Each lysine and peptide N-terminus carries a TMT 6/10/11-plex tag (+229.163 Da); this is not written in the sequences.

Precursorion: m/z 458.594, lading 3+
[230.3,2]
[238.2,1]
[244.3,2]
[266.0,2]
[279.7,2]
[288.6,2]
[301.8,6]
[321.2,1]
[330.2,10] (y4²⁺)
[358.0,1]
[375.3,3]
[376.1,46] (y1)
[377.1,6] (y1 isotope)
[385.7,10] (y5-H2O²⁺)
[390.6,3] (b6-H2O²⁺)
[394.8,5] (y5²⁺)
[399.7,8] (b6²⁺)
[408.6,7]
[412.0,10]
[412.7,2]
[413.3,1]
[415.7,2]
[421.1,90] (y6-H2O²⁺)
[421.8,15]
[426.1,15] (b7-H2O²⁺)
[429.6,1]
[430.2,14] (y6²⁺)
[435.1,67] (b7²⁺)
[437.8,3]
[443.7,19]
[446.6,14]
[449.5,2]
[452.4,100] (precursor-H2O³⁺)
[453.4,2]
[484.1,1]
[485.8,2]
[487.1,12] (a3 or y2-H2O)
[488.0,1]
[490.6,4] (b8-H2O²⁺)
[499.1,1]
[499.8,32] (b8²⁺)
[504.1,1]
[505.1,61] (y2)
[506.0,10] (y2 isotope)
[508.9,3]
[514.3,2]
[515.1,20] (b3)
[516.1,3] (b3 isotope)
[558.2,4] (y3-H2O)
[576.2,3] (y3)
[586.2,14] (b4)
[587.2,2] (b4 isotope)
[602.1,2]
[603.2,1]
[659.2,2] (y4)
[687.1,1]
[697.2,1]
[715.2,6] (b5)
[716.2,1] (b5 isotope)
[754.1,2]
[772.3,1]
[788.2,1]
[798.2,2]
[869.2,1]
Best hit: AVDAET[-18.0106]AEK
Assignment confidence: 80%
Lower-ranked matches: AVDAETAE[-18.0106]K (confidence 5%)
The site of the modification is ambiguous.
Protein: Immunoglobulin G-binding protein G (spg, P06654); Species: Streptococcus sp.; Observed mass: 1372.760 Da

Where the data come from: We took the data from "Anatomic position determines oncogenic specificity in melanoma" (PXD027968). Material from Homo sapiens was analysed. Recorded for this sample: strain: WM3918; material: melanoma cells; genotype: CRKL overexpression; extract: anti-V5 immunoprecipitation; multiplexed groups: V5-tagged CRKL bait (6 replicates) and untagged CRKL control (5 replicates). Protein cleavage by trypsin. Instrument: Orbitrap Fusion Lumos; fragmentation: CID. Fragments were measured at unit resolution, so match them within 0.5 m/z.